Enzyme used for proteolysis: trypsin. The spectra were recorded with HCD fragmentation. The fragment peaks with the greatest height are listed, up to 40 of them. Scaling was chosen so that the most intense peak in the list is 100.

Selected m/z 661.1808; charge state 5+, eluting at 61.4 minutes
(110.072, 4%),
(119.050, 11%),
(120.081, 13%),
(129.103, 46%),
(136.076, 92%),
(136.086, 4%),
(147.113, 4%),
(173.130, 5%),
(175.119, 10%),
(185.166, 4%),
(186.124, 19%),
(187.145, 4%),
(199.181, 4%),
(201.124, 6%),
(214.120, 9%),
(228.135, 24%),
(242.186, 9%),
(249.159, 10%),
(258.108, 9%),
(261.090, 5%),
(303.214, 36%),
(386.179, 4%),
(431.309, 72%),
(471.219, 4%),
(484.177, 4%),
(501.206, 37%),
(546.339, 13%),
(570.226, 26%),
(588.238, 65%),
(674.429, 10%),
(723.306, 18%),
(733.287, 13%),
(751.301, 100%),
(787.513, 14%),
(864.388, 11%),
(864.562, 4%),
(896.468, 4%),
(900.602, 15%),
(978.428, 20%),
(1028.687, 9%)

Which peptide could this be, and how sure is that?
RDNDSYINVQEIKLVMEIIKLIKDKRK
Probability: 99%

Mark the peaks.
147.113 y1 +K
303.214 y2 +R
431.309 y3 +K
546.339 y4 +D
674.429 y5 +K
787.513 y6 +I
900.602 y7 +L
1028.687 y8 +K
386.179 b3 +RDN
501.206 b4 +D
588.238 b5 +S
751.301 b6 +Y
864.388 b7 +I
978.428 b8 +N
129.103 y1-H2O
484.177 b4-NH3
570.226 b5-H2O
733.287 b6-H2O
723.306 a6
186.124 int. NV-CO
214.120 int. NV
228.135 int. IN
242.186 int. IK
258.108 int. QE
261.090 int. ME
471.219 int. NVQE
136.076 imm Y

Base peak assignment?
m/z 751.301 represents b6, namely the first 6 residues (RDNDSY), charge 1+.

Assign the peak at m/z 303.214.
The peak at m/z 303.214 is y2: the last 2 residues (RK), charge 1+.